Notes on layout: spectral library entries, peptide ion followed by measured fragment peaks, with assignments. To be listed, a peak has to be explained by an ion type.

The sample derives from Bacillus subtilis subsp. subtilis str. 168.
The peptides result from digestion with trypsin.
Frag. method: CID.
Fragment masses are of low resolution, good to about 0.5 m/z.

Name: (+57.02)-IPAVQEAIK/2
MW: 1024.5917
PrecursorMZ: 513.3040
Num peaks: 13
240.14 4 a2+
268.20 8 b2+
428.31 80 y8++
438.29 5 b4+
504.06 29 parent-H2O++
588.35 7 y5+
669.45 11 y6-H2O+
687.33 14 y6+
695.44 3 b6+
758.50 38 y7+
855.58 100 y8+
856.58 3 y8+ iso1
879.61 4 b8+
Est. probability: 85%